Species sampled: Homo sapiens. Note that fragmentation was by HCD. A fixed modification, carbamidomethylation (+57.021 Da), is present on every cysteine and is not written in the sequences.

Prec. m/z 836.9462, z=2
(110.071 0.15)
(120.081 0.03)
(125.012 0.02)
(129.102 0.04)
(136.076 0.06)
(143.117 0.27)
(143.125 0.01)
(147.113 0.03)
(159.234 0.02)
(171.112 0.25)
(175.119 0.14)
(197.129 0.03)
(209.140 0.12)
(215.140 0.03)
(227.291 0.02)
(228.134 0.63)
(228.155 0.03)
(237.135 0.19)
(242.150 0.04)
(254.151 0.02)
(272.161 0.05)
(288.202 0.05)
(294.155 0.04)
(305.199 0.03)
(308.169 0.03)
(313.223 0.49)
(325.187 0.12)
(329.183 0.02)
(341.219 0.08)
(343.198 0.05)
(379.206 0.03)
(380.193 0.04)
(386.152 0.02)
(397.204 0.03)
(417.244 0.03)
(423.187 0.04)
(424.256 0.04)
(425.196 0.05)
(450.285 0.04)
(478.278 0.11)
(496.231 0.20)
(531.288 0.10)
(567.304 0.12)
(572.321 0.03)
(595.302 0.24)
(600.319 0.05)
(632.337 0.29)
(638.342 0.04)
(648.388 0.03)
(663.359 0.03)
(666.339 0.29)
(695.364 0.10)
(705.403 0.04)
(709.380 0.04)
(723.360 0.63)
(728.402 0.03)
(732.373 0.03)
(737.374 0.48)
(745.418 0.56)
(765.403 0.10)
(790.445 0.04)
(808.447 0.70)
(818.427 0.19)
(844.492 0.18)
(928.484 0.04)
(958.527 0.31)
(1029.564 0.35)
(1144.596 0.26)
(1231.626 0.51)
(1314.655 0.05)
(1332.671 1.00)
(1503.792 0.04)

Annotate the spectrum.
175.12  y(1) +R
288.20  y(2) +L
417.24  y(3) +E
531.29  y(4) +N
632.34  y(5) +T
745.42  y(6) +L
844.49  y(7) +V
958.53  y(8) +N
1029.56  y(9) +A
1144.60  y(10) +D
1231.63  y(11) +S
1332.67  y(12) +T
171.11  b(2) +VA
228.13  b(3) +G
341.22  b(4) +I
928.48  b(10)
728.40  y(6)-17
1314.66  y(12)-18
424.26  b(5)-18
143.12  a(2)
313.22  a(4)
197.13  int IT-18
215.14  int IT
242.15  int AGI
254.15  int GIT-18
272.16  int GIT
329.18  int LTN
343.20  int AGIT

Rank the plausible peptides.
VAGITSDANVLTNELR
Match probability: 99%

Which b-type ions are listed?
b2, b3, b4 and b10.